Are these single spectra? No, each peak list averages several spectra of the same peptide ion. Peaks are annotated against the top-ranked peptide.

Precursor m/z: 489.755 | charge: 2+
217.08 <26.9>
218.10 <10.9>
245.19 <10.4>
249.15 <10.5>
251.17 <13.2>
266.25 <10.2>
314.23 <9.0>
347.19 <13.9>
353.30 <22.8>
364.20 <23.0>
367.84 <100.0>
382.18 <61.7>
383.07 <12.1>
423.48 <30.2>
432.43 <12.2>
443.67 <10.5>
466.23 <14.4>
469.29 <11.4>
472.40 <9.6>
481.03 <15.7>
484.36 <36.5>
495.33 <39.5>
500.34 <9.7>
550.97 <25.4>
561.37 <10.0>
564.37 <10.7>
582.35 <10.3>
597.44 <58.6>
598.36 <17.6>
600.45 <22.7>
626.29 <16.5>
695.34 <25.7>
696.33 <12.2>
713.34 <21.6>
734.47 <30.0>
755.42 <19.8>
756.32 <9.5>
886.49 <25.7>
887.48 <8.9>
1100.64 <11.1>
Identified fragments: 217.08: a2; 245.19: b2; 249.15: y2-17; 266.25: y2; 353.30: y3; 364.20: b3-18; 367.84: y6^2; 382.18: b3; 383.07: b3 iso1; 423.48: y7-18^2; 432.43: y7^2; 481.03: precursor-18^2; 484.36: y4; 495.33: b4; 597.44: y5; 598.36: y5 iso1; 626.29: b5; 695.34: b6-18; 696.33: b6-18 iso1; 713.34: b6; 734.47: y6
Best match: DEHLMSL[Label:13C(6)]K
Reliability: 99%
PTMs: a heavy SILAC label on L7
Calculated monoisotopic mass: 977.4947 Da
Explained intensity: 70%
Bonds covered: 6 of 7
Species: Escherichia coli
Residues whose order the peaks leave open: L7-K8

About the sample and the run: Biological source: Escherichia coli. MS/MS fragmentation: HCD. The fragment scans are low resolution (about ±0.5 m/z).